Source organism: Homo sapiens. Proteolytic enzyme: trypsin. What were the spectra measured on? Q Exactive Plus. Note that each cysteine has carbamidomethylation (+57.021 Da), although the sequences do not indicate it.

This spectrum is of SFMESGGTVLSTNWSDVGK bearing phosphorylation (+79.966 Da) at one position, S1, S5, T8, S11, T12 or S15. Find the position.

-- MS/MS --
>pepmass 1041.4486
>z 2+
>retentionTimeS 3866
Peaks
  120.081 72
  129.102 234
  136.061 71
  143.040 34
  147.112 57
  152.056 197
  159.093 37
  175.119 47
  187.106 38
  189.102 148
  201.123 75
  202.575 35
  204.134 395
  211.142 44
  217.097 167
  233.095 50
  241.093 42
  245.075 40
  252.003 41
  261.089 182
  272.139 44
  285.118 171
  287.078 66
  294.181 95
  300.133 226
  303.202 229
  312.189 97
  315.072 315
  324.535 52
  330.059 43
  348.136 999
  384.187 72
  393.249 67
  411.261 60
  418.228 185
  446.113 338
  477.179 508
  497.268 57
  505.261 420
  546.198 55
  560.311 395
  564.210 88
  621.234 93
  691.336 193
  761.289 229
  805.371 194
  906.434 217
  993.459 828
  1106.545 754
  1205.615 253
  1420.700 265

Supporting ion data: b2 at 315.072 and b3 at 446.113. Fit: S1, not S5. The ion evidence from b2 at 315.072, b3 at 446.113 and y14 at 1420.700 matches a modified S1 and not a modification on T8. Modification at S1 explains b3 at 446.113, y9 at 993.459 and y10 at 1106.545; modification at S11 does not. The location is S1: S[+79.9663]FMESGGTVLSTNWSDVGK.

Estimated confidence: 0.99
Explained peaks: {"y1": 147.112, "y2": 204.134, "y3": 303.202, "y4": 418.228, "y5": 505.261, "y6": 691.336, "y8": 906.434, "y9": 993.459, "y10": 1106.545, "y11": 1205.615, "y14": 1420.700, "b2": 315.072, "b3": 446.113, "y1-H2O": 129.102, "y2-NH3": 187.106, "b2-H3PO4": 217.097, "b3-H3PO4": 348.136, "b4-H3PO4": 477.179, "b5-H3PO4": 564.210, "b6-H3PO4": 621.234, "a2": 287.078, "internal-TV": 201.123, "internal-ME-CO": 233.095, "internal-ME": 261.089, "imm. F": 120.081, "imm. W": 159.093}